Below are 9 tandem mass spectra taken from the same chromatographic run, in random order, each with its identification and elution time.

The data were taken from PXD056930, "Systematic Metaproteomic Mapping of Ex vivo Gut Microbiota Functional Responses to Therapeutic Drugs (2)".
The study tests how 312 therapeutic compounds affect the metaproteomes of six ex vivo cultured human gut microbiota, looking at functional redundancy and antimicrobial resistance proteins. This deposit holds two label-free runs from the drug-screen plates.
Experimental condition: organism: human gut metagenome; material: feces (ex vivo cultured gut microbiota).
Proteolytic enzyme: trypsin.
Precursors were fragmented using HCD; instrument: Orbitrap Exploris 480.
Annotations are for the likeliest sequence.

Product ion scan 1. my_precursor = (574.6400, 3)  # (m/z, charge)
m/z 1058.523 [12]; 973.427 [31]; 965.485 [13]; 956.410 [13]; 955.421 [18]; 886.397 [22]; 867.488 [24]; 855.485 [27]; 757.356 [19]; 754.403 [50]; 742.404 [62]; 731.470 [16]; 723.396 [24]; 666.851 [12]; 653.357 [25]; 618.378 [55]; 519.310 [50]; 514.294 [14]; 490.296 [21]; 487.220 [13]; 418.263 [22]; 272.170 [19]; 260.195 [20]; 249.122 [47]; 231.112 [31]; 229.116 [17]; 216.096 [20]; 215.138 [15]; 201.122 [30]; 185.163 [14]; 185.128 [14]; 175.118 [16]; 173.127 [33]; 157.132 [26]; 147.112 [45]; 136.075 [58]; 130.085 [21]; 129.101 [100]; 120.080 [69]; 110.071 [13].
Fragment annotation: 120.080 (imm. F) | 129.101 (y1-H2O) | 130.085 (y1-NH3) | 147.112 (y1) | 201.122 (y4-NH3++) | 215.138 (int. TI) | 229.116 (int. LD) | 249.122 (a2) | 260.195 (y2) | 418.263 (y4) | 487.220 (b4-H2O) | 519.310 (y5) | 618.378 (y6) | 666.851 (y12++) | 723.396 (y13++) | 757.356 (b6-H2O) | 886.397 (b7-H2O) | 973.427 (b8-H2O)
Possible identities:
  EFLDRNESIVTGTIK (0.99)
Probable co-eluting peptide: KVSQALDILTYTNKK (3+, m/z 574.66): 490.296 (y4) | 514.294 (b5) | 653.357 (y5) | 742.404 (b7) | 754.403 (y6) | 855.485 (b8) | 867.488 (y7)
Recorded at 32.2 min

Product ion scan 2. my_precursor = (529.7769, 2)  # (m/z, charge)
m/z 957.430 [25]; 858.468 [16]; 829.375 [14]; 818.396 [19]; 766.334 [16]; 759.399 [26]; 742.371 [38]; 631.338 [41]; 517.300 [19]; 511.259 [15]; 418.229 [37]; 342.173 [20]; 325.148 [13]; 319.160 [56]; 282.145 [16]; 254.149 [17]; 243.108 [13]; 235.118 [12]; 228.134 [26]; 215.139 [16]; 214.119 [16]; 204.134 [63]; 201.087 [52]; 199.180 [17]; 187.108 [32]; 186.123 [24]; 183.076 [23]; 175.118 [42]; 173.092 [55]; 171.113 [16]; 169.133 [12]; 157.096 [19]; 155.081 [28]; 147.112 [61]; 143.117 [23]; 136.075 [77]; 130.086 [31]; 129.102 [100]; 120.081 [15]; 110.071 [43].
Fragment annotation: 129.102 (y1-H2O) | 130.086 (y1-NH3) | 143.117 (int. AV-CO) | 147.112 (y1) | 171.113 (int. AV) | 173.092 (a2) | 183.076 (b2-H2O) | 186.123 (y2-H2O) | 187.108 (y2-NH3) | 201.087 (b2) | 204.134 (y2) | 214.119 (int. NV) | 228.134 (int. VQ) | 243.108 (int. QN) | 282.145 (b3-H2O) | 319.160 (y3) | 418.229 (y4) | 517.300 (y5) | 631.338 (y6) | 742.371 (y7-NH3) | 759.399 (y7) | 858.468 (y8)
Possible identities:
  EAVQNVVDGK (0.99)
Recorded at 16.3 min

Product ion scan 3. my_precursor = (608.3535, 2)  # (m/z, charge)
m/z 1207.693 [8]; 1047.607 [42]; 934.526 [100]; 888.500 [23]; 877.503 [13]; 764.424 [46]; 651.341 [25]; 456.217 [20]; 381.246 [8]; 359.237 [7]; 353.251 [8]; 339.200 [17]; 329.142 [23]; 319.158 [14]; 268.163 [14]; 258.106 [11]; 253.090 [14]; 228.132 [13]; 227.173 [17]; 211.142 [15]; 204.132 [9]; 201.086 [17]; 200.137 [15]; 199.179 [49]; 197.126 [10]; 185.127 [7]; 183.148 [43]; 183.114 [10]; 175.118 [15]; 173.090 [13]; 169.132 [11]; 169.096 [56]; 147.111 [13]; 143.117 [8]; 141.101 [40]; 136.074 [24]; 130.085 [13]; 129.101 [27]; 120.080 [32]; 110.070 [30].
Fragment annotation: 136.074 (imm. Y) | 141.101 (a2) | 169.096 (b2) | 175.118 (y1) | 183.148 (int. PI-CO) | 185.127 (int. LA) | 199.179 (int. IL-CO) | 211.142 (int. PI) | 227.173 (int. IL) | 268.163 (int. PIG) | 339.200 (b4) | 359.237 (y3) | 381.246 (int. PIGI) | 651.341 (y5) | 764.424 (y6) | 877.503 (y7) | 934.526 (y8) | 1047.607 (y9)
Possible identities:
  APIGILYELAR (0.90)
Recorded at 50.4 min

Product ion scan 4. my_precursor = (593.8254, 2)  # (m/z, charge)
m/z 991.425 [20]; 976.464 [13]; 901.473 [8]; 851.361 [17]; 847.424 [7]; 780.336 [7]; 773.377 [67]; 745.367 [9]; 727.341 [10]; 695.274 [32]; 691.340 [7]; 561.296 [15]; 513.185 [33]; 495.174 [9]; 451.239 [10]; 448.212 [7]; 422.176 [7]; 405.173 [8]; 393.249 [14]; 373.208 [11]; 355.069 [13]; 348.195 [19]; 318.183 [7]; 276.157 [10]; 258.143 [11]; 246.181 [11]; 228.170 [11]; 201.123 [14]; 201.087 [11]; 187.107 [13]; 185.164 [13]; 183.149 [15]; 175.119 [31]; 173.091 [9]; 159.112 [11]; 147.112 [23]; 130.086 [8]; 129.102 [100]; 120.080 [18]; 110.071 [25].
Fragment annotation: 159.112 (a2) | 175.119 (y1) | 187.107 (b2) | 451.239 (y8++) | 561.296 (y5) | 773.377 (y7) | 901.473 (y8)
Possible identities:
  VSVKPDGTLDR (0.99)
Probable co-eluting peptide: HGASC[Carbamidomethyl]PIGM[Oxidation]GVSC[Carbamidomethyl]SADR (3+, m/z 593.25): 448.212 (y4) | 513.185 (b5) | 695.274 (y6) | 851.361 (y8)
Recorded at 15.9 min

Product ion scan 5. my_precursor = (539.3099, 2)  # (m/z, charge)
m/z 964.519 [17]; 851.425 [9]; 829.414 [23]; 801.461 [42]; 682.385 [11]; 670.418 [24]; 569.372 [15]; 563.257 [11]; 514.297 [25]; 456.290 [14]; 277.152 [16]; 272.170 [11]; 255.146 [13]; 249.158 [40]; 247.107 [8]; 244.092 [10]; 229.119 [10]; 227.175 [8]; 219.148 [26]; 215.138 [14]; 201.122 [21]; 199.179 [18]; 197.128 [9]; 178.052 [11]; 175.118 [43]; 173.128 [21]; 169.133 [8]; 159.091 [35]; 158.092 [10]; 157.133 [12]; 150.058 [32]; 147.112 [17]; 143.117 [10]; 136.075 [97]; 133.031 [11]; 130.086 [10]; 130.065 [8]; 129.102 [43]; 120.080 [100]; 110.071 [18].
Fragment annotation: 136.075 (imm. Y) | 158.092 (y1-NH3) | 175.118 (y1) | 249.158 (a2) | 255.146 (y2-NH3) | 272.170 (y2) | 277.152 (b2) | 456.290 (y4) | 569.372 (y5) | 670.418 (y6) | 801.461 (y7) | 964.519 (y8)
Possible identities:
  IYMTLAIPR (0.99)
Recorded at 40.2 min

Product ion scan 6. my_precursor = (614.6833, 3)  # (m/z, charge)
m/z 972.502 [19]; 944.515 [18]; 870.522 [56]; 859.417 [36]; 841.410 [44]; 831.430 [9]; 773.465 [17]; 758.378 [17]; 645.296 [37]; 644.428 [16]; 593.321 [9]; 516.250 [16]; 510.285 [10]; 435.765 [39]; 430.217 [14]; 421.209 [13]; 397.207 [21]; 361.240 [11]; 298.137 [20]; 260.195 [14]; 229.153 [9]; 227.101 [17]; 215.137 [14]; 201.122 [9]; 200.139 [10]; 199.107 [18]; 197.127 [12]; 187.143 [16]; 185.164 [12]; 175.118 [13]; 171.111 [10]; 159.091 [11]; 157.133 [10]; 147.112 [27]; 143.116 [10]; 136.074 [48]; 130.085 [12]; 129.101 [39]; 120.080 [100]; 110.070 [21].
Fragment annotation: 120.080 (imm. F) | 129.101 (y1-H2O) | 130.085 (y1-NH3) | 143.116 (int. AV-CO) | 147.112 (y1) | 171.111 (int. AV) | 187.143 (int. IT-CO) | 197.127 (int. IT-H2O) | 199.107 (int. PE-CO) | 201.122 (b3++) | 215.137 (int. IT) | 227.101 (int. PE) | 229.153 (y4-NH3++) | 260.195 (y2) | 298.137 (int. PEA) | 361.240 (y3) | 397.207 (int. PEAV) | 421.209 (b7-H2O++) | 430.217 (b7++) | 435.765 (y8++) | 510.285 (int. PEAVI) | 516.250 (b4) | 644.428 (y6) | 645.296 (b5) | 758.378 (b6) | 773.465 (y7) | 831.430 (a7) | 841.410 (b7-H2O) | 859.417 (b7) | 870.522 (y8) | 944.515 (a8) | 972.502 (b8)
Possible identities:
  RPFDEITLPEAVITLK (0.99)
Recorded at 49.3 min

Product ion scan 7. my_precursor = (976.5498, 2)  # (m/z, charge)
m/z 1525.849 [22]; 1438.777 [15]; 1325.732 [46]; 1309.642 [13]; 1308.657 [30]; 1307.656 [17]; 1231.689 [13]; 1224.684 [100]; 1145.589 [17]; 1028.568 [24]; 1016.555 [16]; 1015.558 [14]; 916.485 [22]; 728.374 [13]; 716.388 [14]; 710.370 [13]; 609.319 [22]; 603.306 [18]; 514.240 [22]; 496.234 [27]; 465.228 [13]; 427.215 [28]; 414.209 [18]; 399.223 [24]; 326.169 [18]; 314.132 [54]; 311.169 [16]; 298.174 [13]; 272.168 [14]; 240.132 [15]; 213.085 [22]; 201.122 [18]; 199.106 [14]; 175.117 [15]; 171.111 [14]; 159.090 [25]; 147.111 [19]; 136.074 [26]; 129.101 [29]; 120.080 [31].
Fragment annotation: 129.101 (y1-H2O) | 147.111 (y1) | 171.111 (a2) | 199.106 (b2) | 201.122 (int. IS) | 213.085 (int. PD) | 298.174 (int. TPV) | 314.132 (b3) | 326.169 (int. PDI) | 399.223 (a4) | 427.215 (b4) | 496.234 (b5-H2O) | 514.240 (b5) | 603.306 (y5) | 609.319 (b6-H2O) | 710.370 (b7-H2O) | 716.388 (y6) | 728.374 (b7) | 1028.568 (y10) | 1224.684 (y12) | 1325.732 (y13) | 1525.849 (y15)
Possible identities:
  TPDISITPVGAAIIEQAQK (0.90)
Recorded at 47.6 min

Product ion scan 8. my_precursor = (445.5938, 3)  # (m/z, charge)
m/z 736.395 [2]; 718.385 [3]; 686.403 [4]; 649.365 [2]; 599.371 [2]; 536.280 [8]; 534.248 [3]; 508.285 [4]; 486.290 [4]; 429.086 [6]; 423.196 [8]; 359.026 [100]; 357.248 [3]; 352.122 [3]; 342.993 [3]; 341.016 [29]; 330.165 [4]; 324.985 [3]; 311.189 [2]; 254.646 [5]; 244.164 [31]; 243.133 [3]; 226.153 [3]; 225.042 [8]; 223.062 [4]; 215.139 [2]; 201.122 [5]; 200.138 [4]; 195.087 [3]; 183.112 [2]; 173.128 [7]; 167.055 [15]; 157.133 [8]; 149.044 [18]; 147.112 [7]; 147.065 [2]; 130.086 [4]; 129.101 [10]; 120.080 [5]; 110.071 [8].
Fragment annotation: 110.071 (imm. H) | 129.101 (y1-H2O) | 130.086 (y1-NH3) | 147.112 (y1) | 201.122 (a2) | 226.153 (y2-H2O) | 244.164 (y2) | 330.165 (int. SIE) | 357.248 (y3) | 423.196 (b4) | 486.290 (y4) | 508.285 (a5) | 536.280 (b5) | 599.371 (y5) | 649.365 (b6) | 686.403 (y6) | 718.385 (b7-H2O) | 736.395 (b7)
Possible identities:
  VEHGILSIEIPK (0.99)
Recorded at 36.6 min

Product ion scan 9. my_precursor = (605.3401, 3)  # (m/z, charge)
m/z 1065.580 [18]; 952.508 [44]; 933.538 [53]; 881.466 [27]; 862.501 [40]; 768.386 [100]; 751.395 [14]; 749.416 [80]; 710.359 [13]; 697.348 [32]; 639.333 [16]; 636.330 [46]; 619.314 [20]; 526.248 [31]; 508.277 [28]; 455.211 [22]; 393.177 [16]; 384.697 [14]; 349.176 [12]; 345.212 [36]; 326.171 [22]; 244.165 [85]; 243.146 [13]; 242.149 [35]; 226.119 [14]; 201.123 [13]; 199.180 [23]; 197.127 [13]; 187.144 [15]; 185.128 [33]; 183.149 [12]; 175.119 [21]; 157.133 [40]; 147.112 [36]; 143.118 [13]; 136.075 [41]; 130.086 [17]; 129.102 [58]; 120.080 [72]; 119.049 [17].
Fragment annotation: 129.102 (y1-H2O) | 130.086 (y1-NH3) | 136.075 (imm. Y) | 147.112 (y1) | 157.133 (int. AL-CO) | 185.128 (int. AL) | 226.119 (b2-NH3) | 242.149 (int. LQ) | 243.146 (b2) | 244.165 (y2) | 326.171 (int. PLD) | 345.212 (y3) | 349.176 (b6++) | 384.697 (b7++) | 393.177 (int. QYT) | 455.211 (int. PLDE) | 508.277 (y4) | 526.248 (int. PLDEA) | 619.314 (y5-NH3) | 636.330 (y5) | 639.333 (int. PLDEAL) | 697.348 (b6) | 749.416 (y6) | 768.386 (b7) | 862.501 (y7) | 881.466 (b8) | 933.538 (y8) | 952.508 (b9) | 1065.580 (b10)
Possible identities:
  NKPLDEALAILQYTPK (0.99)
Recorded at 51.8 min